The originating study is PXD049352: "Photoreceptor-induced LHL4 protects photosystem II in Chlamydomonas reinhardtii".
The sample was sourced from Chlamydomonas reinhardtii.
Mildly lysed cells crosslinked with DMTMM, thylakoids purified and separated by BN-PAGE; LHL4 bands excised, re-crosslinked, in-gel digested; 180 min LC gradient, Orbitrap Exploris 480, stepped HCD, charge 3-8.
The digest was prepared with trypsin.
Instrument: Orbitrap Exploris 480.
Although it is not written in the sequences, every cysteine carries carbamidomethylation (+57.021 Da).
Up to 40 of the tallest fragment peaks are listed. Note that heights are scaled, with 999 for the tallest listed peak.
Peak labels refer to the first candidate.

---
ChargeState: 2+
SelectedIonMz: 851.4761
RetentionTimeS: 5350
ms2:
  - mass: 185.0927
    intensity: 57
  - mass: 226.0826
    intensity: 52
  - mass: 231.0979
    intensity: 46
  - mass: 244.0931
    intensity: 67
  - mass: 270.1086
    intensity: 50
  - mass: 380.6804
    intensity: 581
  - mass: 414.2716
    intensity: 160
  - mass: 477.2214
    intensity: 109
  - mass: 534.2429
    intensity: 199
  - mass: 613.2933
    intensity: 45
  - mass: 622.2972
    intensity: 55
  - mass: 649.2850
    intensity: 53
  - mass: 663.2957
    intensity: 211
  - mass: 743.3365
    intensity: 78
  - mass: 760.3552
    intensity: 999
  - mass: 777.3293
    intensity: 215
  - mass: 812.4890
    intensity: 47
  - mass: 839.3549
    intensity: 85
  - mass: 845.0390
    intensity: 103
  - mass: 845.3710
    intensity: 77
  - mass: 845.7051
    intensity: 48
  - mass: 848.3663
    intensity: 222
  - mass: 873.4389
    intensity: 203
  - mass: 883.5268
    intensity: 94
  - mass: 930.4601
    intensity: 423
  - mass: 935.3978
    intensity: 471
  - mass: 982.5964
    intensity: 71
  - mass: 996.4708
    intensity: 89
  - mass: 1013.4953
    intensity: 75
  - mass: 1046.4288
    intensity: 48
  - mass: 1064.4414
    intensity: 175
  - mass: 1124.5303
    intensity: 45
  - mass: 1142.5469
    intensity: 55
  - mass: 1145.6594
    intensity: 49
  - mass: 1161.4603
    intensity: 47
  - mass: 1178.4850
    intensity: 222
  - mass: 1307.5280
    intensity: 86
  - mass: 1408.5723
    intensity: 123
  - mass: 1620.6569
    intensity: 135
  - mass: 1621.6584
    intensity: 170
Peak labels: 414.2716 (y4); 812.4890 (y8); 883.5268 (y9); 982.5964 (y10); 1145.6594 (y11)
Top hit: VVTADAYVAALDVPGIK
Probability: 0.90
Molecular formula: C78H128N18O24 | Calculated mass: 1700.9349 Da | Precursor error: +1.6 ppm | Share of listed intensity explained: 7% | Cleavages seen: 5 of 16 | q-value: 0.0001 | Protein match: Zeta-carotene desaturase (CHLRE_07g314150v5, A8I647) | Species: Chlamydomonas reinhardtii